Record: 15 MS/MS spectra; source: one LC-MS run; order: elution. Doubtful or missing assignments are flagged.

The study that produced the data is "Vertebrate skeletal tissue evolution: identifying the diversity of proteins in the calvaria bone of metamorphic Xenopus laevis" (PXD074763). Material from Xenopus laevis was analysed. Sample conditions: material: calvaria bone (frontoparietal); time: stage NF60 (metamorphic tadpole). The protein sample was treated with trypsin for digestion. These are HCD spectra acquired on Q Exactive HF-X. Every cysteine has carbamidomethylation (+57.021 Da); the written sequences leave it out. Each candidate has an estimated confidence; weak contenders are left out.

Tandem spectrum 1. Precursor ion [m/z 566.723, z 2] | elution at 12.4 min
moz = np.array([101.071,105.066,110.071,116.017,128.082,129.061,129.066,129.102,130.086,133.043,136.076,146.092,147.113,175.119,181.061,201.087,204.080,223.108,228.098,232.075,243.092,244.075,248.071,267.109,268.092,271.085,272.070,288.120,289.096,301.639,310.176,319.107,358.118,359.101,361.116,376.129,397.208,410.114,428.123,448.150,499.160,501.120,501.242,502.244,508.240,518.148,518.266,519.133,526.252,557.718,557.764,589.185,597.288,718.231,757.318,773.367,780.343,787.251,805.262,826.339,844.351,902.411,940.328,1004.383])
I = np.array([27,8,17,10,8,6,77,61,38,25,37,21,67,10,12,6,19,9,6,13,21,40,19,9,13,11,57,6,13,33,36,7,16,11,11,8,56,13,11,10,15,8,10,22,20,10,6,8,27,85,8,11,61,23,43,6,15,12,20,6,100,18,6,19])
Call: QCSCAESYK
Certainty: near certain
Modifications: only the fixed ones | Elemental formula: C44H69N13O18S2 | Monoisotopic mass: 1131.4325 Da | Precursor neutral mass: 1131.431 Da
Assignments:
101.071 → a1+
129.102 → y1-H2O+
130.086 → y1-NH3+
133.043 → C(cam) immonium
136.076 → Y immonium
147.113 → y1+
201.087 → int AE
204.080 → int CA-CO
232.075 → int CA
248.071 → int CS
271.085 → b2-H2O+
272.070 → b2-NH3+
288.120 → int AES
289.096 → b2+
310.176 → y2+
319.107 → int SCA
358.118 → b3-H2O+
359.101 → b3-NH3+
361.116 → int CAE
376.129 → b3+
397.208 → y3+
448.150 → int SCAE
508.240 → y4-H2O+
518.148 → b4-H2O+
519.133 → b4-NH3+
526.252 → y4+
557.718 → parent-H2O++
589.185 → b5-H2O+
597.288 → y5+
718.231 → b6-H2O+
757.318 → y6+
805.262 → b7-H2O+
826.339 → y7-H2O+
844.351 → y7+
1004.383 → y8+

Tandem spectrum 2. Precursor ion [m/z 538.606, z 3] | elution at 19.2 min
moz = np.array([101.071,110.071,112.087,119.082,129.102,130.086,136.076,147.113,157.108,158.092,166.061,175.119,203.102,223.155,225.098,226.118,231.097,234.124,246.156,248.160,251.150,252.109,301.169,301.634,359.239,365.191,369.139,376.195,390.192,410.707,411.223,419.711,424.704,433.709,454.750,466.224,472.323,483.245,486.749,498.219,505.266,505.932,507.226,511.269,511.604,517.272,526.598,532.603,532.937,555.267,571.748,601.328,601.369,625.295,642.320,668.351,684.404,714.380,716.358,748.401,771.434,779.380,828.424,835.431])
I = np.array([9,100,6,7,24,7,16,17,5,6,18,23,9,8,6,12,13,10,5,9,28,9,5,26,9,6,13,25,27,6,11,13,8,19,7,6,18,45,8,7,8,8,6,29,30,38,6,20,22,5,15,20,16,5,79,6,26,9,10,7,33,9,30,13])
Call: RLEAGDHSM[Oxidation]ELLAR
Certainty: near certain
Modifications: oxidation on M9 | Elemental formula: C66H112N22O23S | Monoisotopic mass: 1612.7991 Da | Taxon: Xenopus laevis | Precursor neutral mass: 1612.796 Da
Assignments:
110.071 → H immonium
112.087 → R-NH3 immonium
157.108 → y1-H2O+
158.092 → y1-NH3+
175.119 → y1+
246.156 → y2+
359.239 → y3+
390.192 → b7++
424.704 → b8-H2O++
433.709 → b8++
454.750 → y8-CH4SO++
472.323 → y4+
486.749 → y8++
498.219 → b9-H2O++
507.226 → b9++
517.272 → parent-CH4SO+++
532.603 → parent-H2O+++
532.937 → parent-H2O+++ M+1
571.748 → b10++
601.369 → y5+
625.295 → b6-NH3+
642.320 → b6+
684.404 → y6-CH4SO+
748.401 → y6+
771.434 → y7-CH4SO+
779.380 → b7+
835.431 → y7+

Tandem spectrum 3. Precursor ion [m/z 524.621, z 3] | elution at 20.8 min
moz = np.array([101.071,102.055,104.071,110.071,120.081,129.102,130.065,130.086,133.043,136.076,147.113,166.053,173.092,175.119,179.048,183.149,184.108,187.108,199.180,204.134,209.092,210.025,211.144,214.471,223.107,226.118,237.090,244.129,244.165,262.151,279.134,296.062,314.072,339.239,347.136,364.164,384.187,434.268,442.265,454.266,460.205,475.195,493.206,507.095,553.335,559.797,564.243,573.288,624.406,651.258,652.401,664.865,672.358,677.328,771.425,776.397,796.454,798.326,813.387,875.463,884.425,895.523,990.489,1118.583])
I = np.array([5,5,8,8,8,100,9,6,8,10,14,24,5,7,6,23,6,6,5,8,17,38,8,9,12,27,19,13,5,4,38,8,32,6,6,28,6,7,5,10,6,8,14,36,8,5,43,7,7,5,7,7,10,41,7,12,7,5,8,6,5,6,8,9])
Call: DKPIKDVVIAECGK
Certainty: near certain
Modifications: only the fixed ones | Elemental formula: C68H118N18O22S | Monoisotopic mass: 1570.8389 Da | Taxon: Xenopus laevis | Precursor neutral mass: 1570.841 Da
Assignments:
102.055 → E immonium
129.102 → y1-H2O+
130.086 → y1-NH3+
133.043 → C(cam) immonium
147.113 → y1+
187.108 → y2-NH3+
204.134 → y2+
226.118 → b2-H2O+
244.129 → b2+
339.239 → int KPI
347.136 → y3-NH3+
364.164 → y3+
442.265 → int KDVV
454.266 → b4+
475.195 → y4-H2O+
493.206 → y4+
553.335 → int PIKDV
559.797 → y10++
564.243 → y5+
652.401 → int PIKDVV
664.865 → y12++
677.328 → y6+
776.397 → y7+
796.454 → b7+
875.463 → y8+
895.523 → b8+
990.489 → y9+
1118.583 → y10+

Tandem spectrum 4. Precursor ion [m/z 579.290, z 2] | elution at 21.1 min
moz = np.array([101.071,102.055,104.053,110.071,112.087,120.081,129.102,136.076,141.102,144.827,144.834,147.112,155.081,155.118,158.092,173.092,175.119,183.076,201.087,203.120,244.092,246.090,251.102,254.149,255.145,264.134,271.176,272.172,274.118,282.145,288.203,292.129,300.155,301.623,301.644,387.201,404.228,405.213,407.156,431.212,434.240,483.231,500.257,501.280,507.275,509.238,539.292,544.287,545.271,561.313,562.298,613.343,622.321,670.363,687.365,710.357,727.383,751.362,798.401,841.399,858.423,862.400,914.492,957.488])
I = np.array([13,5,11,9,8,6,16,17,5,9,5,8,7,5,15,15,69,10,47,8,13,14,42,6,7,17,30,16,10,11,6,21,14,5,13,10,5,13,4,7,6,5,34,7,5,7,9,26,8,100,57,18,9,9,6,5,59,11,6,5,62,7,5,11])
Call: EAVMNINNPR
Certainty: near certain
Modifications: none | Elemental formula: C47H80N16O16S | Monoisotopic mass: 1156.5659 Da | Precursor neutral mass: 1156.565 Da
Assignments:
102.055 → a1+
104.053 → M immonium
112.087 → R-NH3 immonium
158.092 → y1-NH3+
173.092 → a2+
175.119 → y1+
183.076 → b2-H2O+
201.087 → b2+
246.090 → int MN
255.145 → y2-NH3+
272.172 → y2+
282.145 → b3-H2O+
300.155 → b3+
483.231 → y4-NH3+
500.257 → y4+
613.343 → y5+
710.357 → y6-NH3+
727.383 → y6+
841.399 → y7-NH3+
858.423 → y7+
957.488 → y8+
Another precursor seems to contribute: DYQELM[Oxidation]NTK [z=2] - y1+ 147.112, b3+ 407.156, y4+ 509.238, y5+ 622.321, y6+ 751.362

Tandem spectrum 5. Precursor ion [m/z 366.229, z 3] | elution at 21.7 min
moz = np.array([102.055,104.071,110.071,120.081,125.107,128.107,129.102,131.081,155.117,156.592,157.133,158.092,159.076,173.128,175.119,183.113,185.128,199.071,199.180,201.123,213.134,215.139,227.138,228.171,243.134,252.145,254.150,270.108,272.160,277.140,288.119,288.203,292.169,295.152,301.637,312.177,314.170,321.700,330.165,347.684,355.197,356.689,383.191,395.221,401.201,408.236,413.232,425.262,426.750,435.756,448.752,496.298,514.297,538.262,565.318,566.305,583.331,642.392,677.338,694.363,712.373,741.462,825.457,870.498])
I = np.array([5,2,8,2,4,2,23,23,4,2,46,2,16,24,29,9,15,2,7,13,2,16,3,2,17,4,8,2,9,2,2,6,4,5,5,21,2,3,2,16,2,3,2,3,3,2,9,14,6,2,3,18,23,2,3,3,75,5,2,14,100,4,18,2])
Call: IIEVKPEIR
Certainty: very likely
Modifications: none | Elemental formula: C50H89N13O14 | Monoisotopic mass: 1095.6652 Da | Precursor neutral mass: 1095.665 Da
Assignments:
102.055 → E immonium
158.092 → y1-NH3+
175.119 → y1+
199.180 → a2+
288.203 → y2+
321.700 → y5++
426.750 → y7-H2O++
435.756 → y7++
514.297 → y4+
642.392 → y5+
741.462 → y6+
870.498 → y7+
Another precursor seems to contribute: LSAIESAIHR [z=3] - b2+ 201.123, b3+ 272.160, y2+ 312.177, y3+ 425.262, y4+ 496.298, y5+ 583.331, y6+ 712.373, y7+ 825.457

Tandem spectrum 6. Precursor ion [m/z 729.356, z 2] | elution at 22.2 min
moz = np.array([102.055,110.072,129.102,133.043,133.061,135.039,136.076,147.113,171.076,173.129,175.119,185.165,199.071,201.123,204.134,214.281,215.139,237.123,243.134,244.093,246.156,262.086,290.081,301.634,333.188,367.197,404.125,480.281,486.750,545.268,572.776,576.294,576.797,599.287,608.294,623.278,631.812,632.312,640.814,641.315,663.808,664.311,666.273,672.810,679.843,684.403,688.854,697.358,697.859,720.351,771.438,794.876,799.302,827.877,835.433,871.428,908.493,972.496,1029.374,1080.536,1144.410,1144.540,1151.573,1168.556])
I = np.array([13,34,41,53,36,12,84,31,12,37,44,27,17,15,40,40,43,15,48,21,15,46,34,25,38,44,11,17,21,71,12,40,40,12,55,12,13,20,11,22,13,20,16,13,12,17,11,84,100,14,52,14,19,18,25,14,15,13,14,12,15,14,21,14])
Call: LEAGDHSM[Oxidation]ELLAR
Certainty: near certain
Modifications: oxidation on M8 | Elemental formula: C60H100N18O22S | Monoisotopic mass: 1456.6980 Da | Taxon: Xenopus laevis | Precursor neutral mass: 1456.697 Da
Assignments:
102.055 → E immonium
110.072 → H immonium
175.119 → y1+
215.139 → a2+
243.134 → b2+
244.093 → int AGD
246.156 → y2+
486.750 → y8++
572.776 → y10++
576.294 → y11-CH4SO++
576.797 → y11-CH4SO++ M+1
599.287 → y11-H2O++
608.294 → y11++
623.278 → b6+
640.814 → y12-CH4SO++
663.808 → y12-H2O++
664.311 → y12-H2O++ M+1
672.810 → y12++
684.403 → y6-CH4SO+
697.358 → parent-CH4SO++
697.859 → parent-CH4SO++ M+1
720.351 → parent-H2O++
771.438 → y7-CH4SO+
835.433 → y7+
908.493 → y8-CH4SO+
972.496 → y8+
1080.536 → y10-CH4SO+
1144.540 → y10+
1151.573 → y11-CH4SO+

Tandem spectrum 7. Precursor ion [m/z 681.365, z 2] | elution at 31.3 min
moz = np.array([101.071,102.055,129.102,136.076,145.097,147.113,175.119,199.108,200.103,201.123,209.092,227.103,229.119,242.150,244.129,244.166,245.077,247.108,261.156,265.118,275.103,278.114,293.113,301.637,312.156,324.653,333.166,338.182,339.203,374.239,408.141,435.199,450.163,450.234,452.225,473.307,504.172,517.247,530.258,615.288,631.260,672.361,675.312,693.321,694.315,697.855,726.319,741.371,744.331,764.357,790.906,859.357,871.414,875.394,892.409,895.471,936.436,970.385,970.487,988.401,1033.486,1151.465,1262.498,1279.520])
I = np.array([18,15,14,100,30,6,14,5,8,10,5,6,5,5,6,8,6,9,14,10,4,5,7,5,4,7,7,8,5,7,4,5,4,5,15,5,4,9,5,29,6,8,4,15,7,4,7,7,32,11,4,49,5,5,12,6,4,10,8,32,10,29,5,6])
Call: QPIQYCVVINK
Certainty: near certain
Modifications: only the fixed ones | Elemental formula: C61H100N16O17S | Monoisotopic mass: 1360.7173 Da | Precursor neutral mass: 1360.715 Da
Assignments:
101.071 → a1+
129.102 → y1-H2O+
136.076 → Y immonium
147.113 → y1+
209.092 → b2-NH3+
244.129 → y2-NH3+
261.156 → y2+
339.203 → b3+
374.239 → y3+
450.234 → b4-NH3+
473.307 → y4+
672.361 → parent-H2O++
871.414 → b7-H2O+
895.471 → y7+
970.487 → b8-H2O+

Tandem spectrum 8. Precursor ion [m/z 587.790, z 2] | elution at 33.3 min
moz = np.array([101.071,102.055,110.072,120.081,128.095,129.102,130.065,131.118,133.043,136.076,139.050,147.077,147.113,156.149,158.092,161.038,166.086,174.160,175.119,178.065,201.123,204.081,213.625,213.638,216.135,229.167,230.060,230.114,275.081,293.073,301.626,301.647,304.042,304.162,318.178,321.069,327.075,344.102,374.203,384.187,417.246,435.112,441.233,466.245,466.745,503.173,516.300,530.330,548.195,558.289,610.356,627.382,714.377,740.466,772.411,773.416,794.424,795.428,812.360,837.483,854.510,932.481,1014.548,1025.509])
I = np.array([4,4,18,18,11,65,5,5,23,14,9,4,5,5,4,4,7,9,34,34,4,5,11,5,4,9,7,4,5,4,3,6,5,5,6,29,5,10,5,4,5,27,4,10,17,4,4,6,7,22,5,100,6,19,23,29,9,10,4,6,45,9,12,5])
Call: CCNLPLLER
Certainty: toss-up
Alternative assignments: CCNIPLLER (toss-up)
These differ only by I and L, which have the same mass.
Precursor neutral mass: 1173.565 Da
Assignments (best match):
102.055 → E immonium
133.043 → a1+
158.092 → y1-NH3+
175.119 → y1+
275.081 → int CN
293.073 → a2+
304.162 → y2+
321.069 → b2+
417.246 → y3+
435.112 → b3+
530.330 → y4+
548.195 → b4+
610.356 → y5-NH3+
627.382 → y5+
740.466 → y6+
837.483 → y7-NH3+
854.510 → y7+
1014.548 → y8+

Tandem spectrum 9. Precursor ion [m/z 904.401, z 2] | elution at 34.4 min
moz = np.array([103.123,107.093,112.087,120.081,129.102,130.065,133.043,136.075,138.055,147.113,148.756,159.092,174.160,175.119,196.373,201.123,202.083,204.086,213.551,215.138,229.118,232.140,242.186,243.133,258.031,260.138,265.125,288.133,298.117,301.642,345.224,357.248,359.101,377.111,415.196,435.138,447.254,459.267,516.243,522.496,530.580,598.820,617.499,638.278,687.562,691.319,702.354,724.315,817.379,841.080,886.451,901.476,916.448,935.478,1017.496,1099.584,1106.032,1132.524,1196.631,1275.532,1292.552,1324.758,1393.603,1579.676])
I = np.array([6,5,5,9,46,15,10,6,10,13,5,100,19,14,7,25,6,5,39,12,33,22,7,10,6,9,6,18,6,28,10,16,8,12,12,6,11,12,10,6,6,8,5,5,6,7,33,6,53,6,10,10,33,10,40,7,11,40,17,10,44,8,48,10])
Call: VEWTCDTVDNENLGR
Certainty: near certain
Modifications: only the fixed ones | Elemental formula: C74H114N22O29S | Monoisotopic mass: 1806.7843 Da | Precursor neutral mass: 1806.787 Da
Assignments:
112.087 → R-NH3 immonium
133.043 → C(cam) immonium
159.092 → W immonium
175.119 → y1+
201.123 → a2+
229.118 → b2+
232.140 → y2+
260.138 → int WT-CO
288.133 → int WT
345.224 → y3+
359.101 → int TCD-H2O
377.111 → int TCD
415.196 → b3+
459.267 → y4+
516.243 → b4+
702.354 → y6+
817.379 → y7+
916.448 → y8+
1017.496 → y9+
1132.524 → y10+
1275.532 → y11-NH3+
1292.552 → y11+
1393.603 → y12+
1579.676 → y13+

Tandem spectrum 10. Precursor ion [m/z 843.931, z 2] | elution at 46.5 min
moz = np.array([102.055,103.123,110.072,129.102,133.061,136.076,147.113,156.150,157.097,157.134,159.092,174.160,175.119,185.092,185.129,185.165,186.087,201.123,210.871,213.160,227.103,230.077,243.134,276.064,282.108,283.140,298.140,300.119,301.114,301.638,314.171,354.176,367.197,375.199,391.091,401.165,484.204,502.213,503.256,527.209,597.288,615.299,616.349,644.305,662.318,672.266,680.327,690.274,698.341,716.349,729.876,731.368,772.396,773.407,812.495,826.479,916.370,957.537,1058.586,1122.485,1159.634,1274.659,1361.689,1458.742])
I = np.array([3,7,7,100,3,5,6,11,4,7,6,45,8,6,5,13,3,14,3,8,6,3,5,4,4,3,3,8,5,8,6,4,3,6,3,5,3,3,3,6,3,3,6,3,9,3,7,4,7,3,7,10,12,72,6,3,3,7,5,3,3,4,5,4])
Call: DIPSDTTLLDLQNNK
Certainty: very likely
Modifications: none | Elemental formula: C71H119N19O28 | Monoisotopic mass: 1685.8472 Da | Precursor neutral mass: 1685.847 Da
Assignments:
129.102 → y1-H2O+
147.113 → y1+
201.123 → a2+
375.199 → y3+
503.256 → y4+
729.876 → y13++
731.368 → y6+
957.537 → y8+
1058.586 → y9+
1159.634 → y10+
1274.659 → y11+
1361.689 → y12+
1458.742 → y13+

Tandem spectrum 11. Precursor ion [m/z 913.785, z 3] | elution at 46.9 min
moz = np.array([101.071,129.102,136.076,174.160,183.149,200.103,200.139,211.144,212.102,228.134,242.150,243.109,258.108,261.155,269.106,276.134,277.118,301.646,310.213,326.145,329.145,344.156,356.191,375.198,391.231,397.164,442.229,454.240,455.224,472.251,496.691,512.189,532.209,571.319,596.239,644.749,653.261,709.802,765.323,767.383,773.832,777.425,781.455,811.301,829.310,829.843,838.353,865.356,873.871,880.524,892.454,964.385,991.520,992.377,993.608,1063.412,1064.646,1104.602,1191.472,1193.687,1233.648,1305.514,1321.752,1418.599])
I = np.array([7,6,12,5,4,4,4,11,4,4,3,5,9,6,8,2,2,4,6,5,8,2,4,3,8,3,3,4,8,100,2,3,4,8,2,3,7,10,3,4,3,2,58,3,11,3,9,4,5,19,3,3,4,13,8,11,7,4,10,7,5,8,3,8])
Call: MHQDSTEYAQNLQEAIVPLVPNNK
Certainty: near certain
Modifications: none | Elemental formula: C118H187N33O40S | Monoisotopic mass: 2738.3334 Da | Taxon: Xenopus laevis | Precursor neutral mass: 2738.333 Da
Assignments:
101.071 → Q immonium
129.102 → y1-H2O+
136.076 → Y immonium
183.149 → int PL-CO
200.103 → int AQ
200.139 → int NL-CO
211.144 → int PL
212.102 → int PN
228.134 → int NL
242.150 → int LQ
243.109 → int QN
258.108 → int QE
261.155 → y2+
269.106 → b2+
310.213 → int IVP
326.145 → int PNN
329.145 → int QEA
356.191 → int QNL
375.198 → y3+
391.231 → y7++
397.164 → b3+
442.229 → int LQEA
454.240 → y4-H2O+
455.224 → y4-NH3+
472.251 → y4+
496.691 → b8++
512.189 → b4+
532.209 → b9++
571.319 → y5+
596.239 → b10++
644.749 → b11-NH3++
653.261 → b11++
709.802 → b12++
765.323 → b13-NH3++
773.832 → b13++
781.455 → y7+
811.301 → b7-H2O+
829.310 → b7+
829.843 → b14-NH3++
838.353 → b14++
865.356 → b15-NH3++
873.871 → b15++
880.524 → y8+
964.385 → a8+
992.377 → b8+
993.608 → y9+
1063.412 → b9+
1064.646 → y10+
1191.472 → b10+
1193.687 → y11+
1305.514 → b11+
1321.752 → y12+
1418.599 → b12+

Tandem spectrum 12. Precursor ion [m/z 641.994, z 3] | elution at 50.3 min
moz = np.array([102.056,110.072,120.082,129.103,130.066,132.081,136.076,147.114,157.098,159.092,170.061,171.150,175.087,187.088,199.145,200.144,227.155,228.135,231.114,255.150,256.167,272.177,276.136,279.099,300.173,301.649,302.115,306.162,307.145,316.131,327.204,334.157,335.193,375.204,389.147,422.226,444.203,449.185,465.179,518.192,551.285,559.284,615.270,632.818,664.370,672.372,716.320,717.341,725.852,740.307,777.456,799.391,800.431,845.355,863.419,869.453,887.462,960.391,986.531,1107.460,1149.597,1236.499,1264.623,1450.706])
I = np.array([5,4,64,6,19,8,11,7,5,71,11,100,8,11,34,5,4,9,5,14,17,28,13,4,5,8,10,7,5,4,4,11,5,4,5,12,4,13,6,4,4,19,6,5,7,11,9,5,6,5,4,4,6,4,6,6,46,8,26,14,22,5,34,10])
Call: VVGAFWDYVSQLHSSTK
Certainty: near certain
Modifications: none | Elemental formula: C89H130N22O26 | Monoisotopic mass: 1922.9527 Da | Precursor neutral mass: 1922.960 Da
Assignments:
110.072 → H immonium
120.082 → F immonium
129.103 → y1-H2O+
136.076 → Y immonium
147.114 → y1+
157.098 → int VG
171.150 → a2+
199.145 → b2+
228.135 → int VGA
256.167 → b3+
276.136 → int GAF
279.099 → int DY
302.115 → int WD
306.162 → int FW-CO
327.204 → b4+
334.157 → int FW
335.193 → y3+
375.204 → int VGAF
422.226 → y4+
449.185 → int FWD
465.179 → int WDY
559.284 → y5+
632.818 → y11++
672.372 → y6+
717.341 → y12-NH3++
725.852 → y12++
799.391 → y13++
800.431 → y7+
863.419 → y15++
869.453 → y8-H2O+
887.462 → y8+
986.531 → y9+
1149.597 → y10+
1264.623 → y11+
1450.706 → y12+

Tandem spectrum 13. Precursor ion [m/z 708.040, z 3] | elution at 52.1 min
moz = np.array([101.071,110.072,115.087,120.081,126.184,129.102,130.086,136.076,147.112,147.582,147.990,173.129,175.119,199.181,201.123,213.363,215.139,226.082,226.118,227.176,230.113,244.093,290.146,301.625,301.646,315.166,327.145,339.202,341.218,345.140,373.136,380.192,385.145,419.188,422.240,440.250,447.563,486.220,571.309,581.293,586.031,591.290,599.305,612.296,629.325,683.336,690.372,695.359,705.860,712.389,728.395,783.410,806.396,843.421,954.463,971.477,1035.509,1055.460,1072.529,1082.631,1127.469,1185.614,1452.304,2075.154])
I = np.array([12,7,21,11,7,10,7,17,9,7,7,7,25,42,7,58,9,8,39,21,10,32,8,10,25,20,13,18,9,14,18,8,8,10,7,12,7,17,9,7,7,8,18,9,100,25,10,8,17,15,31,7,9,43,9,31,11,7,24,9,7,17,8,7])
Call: LLNEELPQLTQDVPLEDR
Certainty: near certain
Modifications: none | Elemental formula: C92H152N24O33 | Monoisotopic mass: 2121.0954 Da | Taxon: Xenopus laevis | Precursor neutral mass: 2121.098 Da
Assignments:
101.071 → Q immonium
175.119 → y1+
199.181 → a2+
215.139 → int LT
226.082 → int NE-H2O
226.118 → int PQ
227.176 → b2+
230.113 → int TQ
244.093 → int NE
290.146 → y2+
315.166 → y5++
339.202 → int LPQ
341.218 → b3+
345.140 → int TQD
373.136 → int NEE
419.188 → y3+
440.250 → int PQLT
486.220 → int LNEE
571.309 → a5+
581.293 → b5-H2O+
599.305 → b5+
612.296 → y5-NH3+
629.325 → y5+
683.336 → int PQLTQD
695.359 → b6-NH3+
705.860 → y12++
712.389 → b6+
728.395 → y6+
843.421 → y7+
971.477 → y8+
1072.529 → y9+
1185.614 → y10+

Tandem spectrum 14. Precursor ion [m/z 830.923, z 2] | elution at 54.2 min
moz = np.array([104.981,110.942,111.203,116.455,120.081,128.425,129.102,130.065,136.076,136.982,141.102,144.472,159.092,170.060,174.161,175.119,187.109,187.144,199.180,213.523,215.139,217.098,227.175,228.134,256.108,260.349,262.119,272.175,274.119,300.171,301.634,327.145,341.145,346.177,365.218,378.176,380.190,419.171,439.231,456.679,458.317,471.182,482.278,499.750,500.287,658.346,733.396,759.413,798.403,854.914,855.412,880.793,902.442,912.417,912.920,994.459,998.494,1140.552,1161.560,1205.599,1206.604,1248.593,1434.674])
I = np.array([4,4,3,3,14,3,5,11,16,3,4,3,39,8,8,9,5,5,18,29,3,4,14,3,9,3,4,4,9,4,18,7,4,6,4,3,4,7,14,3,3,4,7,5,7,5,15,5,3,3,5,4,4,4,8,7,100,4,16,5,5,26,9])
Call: ILWSYPAYLDTYR
Certainty: near certain
Modifications: none | Elemental formula: C81H113N17O21 | Monoisotopic mass: 1659.8297 Da | Precursor neutral mass: 1659.831 Da
Assignments:
136.076 → Y immonium
159.092 → W immonium
175.119 → y1+
199.180 → a2+
227.175 → b2+
256.108 → int WS-H2O
272.175 → int LW-CO
274.119 → int WS
300.171 → int LW
439.231 → y3+
482.278 → b4-H2O+
499.750 → y8++
500.287 → b4+
998.494 → y8+
1161.560 → y9+
1248.593 → y10+
1434.674 → y11+

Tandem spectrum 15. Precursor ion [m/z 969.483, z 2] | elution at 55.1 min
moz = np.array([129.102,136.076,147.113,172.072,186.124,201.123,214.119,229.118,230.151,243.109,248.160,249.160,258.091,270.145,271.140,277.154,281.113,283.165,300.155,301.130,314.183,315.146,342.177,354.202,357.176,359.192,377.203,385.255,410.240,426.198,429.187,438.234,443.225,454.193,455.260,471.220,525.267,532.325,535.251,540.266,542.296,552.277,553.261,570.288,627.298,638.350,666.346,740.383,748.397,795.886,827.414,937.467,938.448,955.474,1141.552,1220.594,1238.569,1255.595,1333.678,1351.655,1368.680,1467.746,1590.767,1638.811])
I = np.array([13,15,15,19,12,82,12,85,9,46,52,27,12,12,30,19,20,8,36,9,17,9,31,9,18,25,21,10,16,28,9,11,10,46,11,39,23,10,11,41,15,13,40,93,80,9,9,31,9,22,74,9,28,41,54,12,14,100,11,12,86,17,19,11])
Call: DLAGNVINWQSLSYETK
Certainty: near certain
Modifications: none | Elemental formula: C86H132N22O29 | Monoisotopic mass: 1936.9531 Da | Taxon: Xenopus laevis | Precursor neutral mass: 1936.951 Da
Assignments:
129.102 → y1-H2O+
136.076 → Y immonium
147.113 → y1+
172.072 → int GN
186.124 → int NV-CO
201.123 → a2+
214.119 → int NV
229.118 → b2+
230.151 → y2-H2O+
243.109 → int AGN
248.160 → y2+
271.140 → int GNV
300.155 → b3+
301.130 → int NW
315.146 → int WQ
342.177 → int AGNV
357.176 → b4+
359.192 → y3-H2O+
377.203 → y3+
429.187 → int NWQ
443.225 → a5+
454.193 → b5-NH3+
471.220 → b5+
540.266 → y4+
542.296 → a6+
552.277 → b6-H2O+
553.261 → b6-NH3+
570.288 → b6+
627.298 → y5+
666.346 → b7-NH3+
740.383 → y6+
827.414 → y7+
937.467 → y8-H2O+
938.448 → y8-NH3+
955.474 → y8+
1141.552 → y9+
1238.569 → y10-NH3+
1255.595 → y10+
1351.655 → y11-NH3+
1368.680 → y11+
1467.746 → y12+
1638.811 → y14+